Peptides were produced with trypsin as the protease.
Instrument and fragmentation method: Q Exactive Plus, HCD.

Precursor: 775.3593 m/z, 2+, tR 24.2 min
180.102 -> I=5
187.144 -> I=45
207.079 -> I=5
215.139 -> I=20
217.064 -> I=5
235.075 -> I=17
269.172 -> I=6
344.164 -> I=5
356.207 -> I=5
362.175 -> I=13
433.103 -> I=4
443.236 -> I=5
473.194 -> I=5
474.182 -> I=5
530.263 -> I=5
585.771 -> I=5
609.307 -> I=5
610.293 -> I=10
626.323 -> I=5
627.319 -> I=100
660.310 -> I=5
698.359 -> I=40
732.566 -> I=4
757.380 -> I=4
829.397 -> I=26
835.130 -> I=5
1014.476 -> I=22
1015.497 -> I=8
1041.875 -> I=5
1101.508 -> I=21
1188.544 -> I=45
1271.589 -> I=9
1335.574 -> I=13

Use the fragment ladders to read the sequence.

A precursor at m/z 775.3593 with charge 2+ means a neutral mass of 1548.704 Da.

y series, C-terminal residue first, counted from water plus a proton (19.018):
y2 269.172: +250.154 = possibly H + L/I
y3 356.207: +87.035 = S
y4 443.236: +87.029 = S
y5 530.263: +87.027 = S
y6 627.319: +97.056 = P
y7 698.359: +71.040 = A
y8 829.397: +131.038 = M
y10 1014.476: +185.079 = possibly A + N, or G + Q
y11 1101.508: +87.032 = S
y12 1188.544: +87.036 = S
y13 1335.574: +147.030 = M(+15.99)
Gap between the last y ion and the whole peptide (MH+): 214.14 = possibly L/I + T

b ladder, read from the N-terminal end, beginning with a proton (1.007):
b2 215.139: +214.132 = possibly L/I + T
b3 362.175: +147.036 = M(+15.99)

Together the steps give [gap 214.132]M[+15.9949]SS[gap 185.079]MAPSSS[gap 250.154], with each open stretch written as its mass.

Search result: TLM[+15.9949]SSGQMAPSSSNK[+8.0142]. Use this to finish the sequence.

Gap 214.132 -> TL (214.132)
Gap 185.079 -> GQ (185.080)
Gap 250.154 -> NK[+8.0142] (250.152)
Peptide mass: 1548.700 Da (calculated).

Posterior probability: 99%
Peaks accounted for:
187.144  a2
207.079  internal M[+15.9949]S-CO
215.139  b2
217.064  internal M[+15.9949]S-H2O
235.075  internal M[+15.9949]S
269.172  y2
344.164  b3-H2O
356.207  y3
362.175  b3
443.236  y4
530.263  y5
585.771  y12-H2O 2+
609.307  y6-H2O
610.293  y6-NH3
627.319  y6
698.359  y7
829.397  y8
1014.476  y10
1101.508  y11
1188.544  y12
1335.574  y13